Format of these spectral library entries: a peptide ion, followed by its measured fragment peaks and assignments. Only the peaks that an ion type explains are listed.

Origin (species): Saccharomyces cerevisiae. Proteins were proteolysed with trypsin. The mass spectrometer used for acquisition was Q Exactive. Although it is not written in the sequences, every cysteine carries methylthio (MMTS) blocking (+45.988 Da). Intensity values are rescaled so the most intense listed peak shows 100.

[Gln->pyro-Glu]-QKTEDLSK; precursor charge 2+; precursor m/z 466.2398
84.0448 5 a1
84.0812 51 imm K-NH3
86.0968 21 imm L/I
102.0549 8 imm E
129.1021 100 y1-H2O
130.0862 17 y1-NH3
147.1127 35 y1
222.1238 5 b2-H2O
234.1440 22 y2
240.1339 23 b2
347.2274 17 y3
692.3430 24 y6
Probability correct: 0.99

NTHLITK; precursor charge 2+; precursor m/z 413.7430
74.0606 12 imm T
84.0812 73 imm K-NH3
86.0968 88 imm L/I
110.0712 56 imm H
129.1018 100 y1-H2O
130.0862 37 y1-NH3
147.1124 48 y1
188.1025 15 a2
248.1597 31 y2
361.2437 10 y3
364.2357 14 int(HLI)
466.2388 14 b4
474.3275 11 y4
611.3906 11 y5
Probability correct: 0.99

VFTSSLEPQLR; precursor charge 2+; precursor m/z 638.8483
102.0554 1 imm E
120.0807 87 imm F
158.0921 1 y1-NH3
161.0917 7 int(TS-CO)
171.0756 5 int(TS-H2O)
173.1277 5 int(SL-CO)
175.1185 17 y1
189.0862 6 int(TS)
199.1072 2 int(EP-CO)
201.1228 2 int(SL)
219.1486 86 a2
221.1282 5 int(FT-CO)
226.1173 6 int(PQ)
227.1021 4 int(EP)
243.1331 2 int(LE)
247.1433 43 b2
249.1232 9 int(FT)
288.2012 2 y2
330.1784 6 b3-H2O
348.1903 10 b3
417.2105 1 b4-H2O
496.2880 10 y4-NH3
513.3131 100 y4
580.3067 6 y10-H2O^2
642.3549 39 y5
755.4390 34 y6
842.4706 42 y7
911.4888 5 y8-H2O
929.5025 57 y8
1012.5317 5 y9-H2O
1030.5490 89 y9
Probability correct: 0.99

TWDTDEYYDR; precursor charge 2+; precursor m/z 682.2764
136.0762 21 imm Y
159.0917 12 imm W
175.1192 36 y1
260.1397 81 a2
288.1331 31 b2
403.1621 4 b3
453.2092 4 y3
745.3155 27 y5
860.3388 18 y6
961.3890 35 y7
1058.3989 11 y8-H2O
1076.4185 100 y8
Probability correct: 0.99